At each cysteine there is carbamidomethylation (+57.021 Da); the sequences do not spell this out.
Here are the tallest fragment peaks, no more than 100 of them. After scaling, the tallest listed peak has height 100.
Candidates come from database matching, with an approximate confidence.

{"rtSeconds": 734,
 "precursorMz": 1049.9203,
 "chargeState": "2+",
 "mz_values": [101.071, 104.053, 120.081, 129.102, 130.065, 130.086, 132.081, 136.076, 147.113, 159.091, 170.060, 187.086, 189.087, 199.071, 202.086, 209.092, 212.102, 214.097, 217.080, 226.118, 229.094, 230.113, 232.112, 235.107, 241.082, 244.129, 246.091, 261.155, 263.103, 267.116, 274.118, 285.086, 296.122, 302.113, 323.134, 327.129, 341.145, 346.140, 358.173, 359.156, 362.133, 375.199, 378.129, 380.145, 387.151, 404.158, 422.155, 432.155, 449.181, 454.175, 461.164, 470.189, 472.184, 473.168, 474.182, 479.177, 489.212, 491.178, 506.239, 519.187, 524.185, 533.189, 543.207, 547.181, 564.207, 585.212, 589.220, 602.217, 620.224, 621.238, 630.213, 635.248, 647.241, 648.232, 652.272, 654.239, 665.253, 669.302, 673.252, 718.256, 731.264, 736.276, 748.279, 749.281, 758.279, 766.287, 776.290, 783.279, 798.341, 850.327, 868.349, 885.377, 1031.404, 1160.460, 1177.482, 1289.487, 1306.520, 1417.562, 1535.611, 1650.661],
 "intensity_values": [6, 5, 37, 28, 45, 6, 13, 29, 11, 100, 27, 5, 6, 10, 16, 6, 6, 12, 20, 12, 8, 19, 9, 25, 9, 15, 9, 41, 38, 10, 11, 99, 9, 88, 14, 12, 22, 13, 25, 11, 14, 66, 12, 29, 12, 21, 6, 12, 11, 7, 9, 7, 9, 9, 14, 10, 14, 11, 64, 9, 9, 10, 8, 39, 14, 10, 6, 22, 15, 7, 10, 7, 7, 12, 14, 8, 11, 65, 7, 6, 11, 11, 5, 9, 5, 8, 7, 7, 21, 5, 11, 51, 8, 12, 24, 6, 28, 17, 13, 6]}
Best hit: WDFDTQEEYSEYMNNK
Certainty: 99%
Modifications: none; Chemical formula: C92H123N21O34S; Precursor neutral mass: 2097.826 Da; Stretches of unproven order: W1-D2, E8-Y9
Ion assignments:
  159.091 W immonium
  302.113 b2
  375.199 y3
  669.302 y5
  506.239 y4
  885.377 y7
  261.155 y2
  263.103 int DF
  120.081 F immonium
  380.145 int EYS
  136.076 Y immonium
  1306.520 y10
  129.102 y1-H2O
  358.173 y3-NH3
  235.107 int DF-CO
  1177.482 y9
  341.145 int TQE-H2O
  798.341 y6
  217.080 int DT
  230.113 int TQ
  1417.562 y11-NH3
  244.129 y2-NH3
  474.182 int DTQE
  652.272 y5-NH3
  564.207 b4
  362.133 int EYS-H2O
  489.212 y4-NH3
  378.129 int DFD
  1160.460 y9-NH3
  387.151 int QEE
  449.181 b3
  274.118 a2
  359.156 int TQE
  665.253 b5
  868.349 y7-NH3
  147.113 y1
  199.071 int DT-H2O
  479.177 int DFDT
  246.091 int MN
  543.207 int YSEY
  1031.404 y8-NH3
  229.094 int NN
  776.290 b6-NH3
  647.241 b5-H2O
  422.155 int EEY
  212.102 int TQ-H2O
  101.071 Q immonium
  1650.661 y13
  1289.487 y10-NH3
  189.087 int DT-CO
  130.086 y1-NH3
  104.053 M immonium

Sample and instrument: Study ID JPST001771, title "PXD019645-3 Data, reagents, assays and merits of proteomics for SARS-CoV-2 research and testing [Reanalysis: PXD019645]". Sample details: material: cells. The digestion used trypsin. These spectra were measured on Orbitrap Fusion Lumos.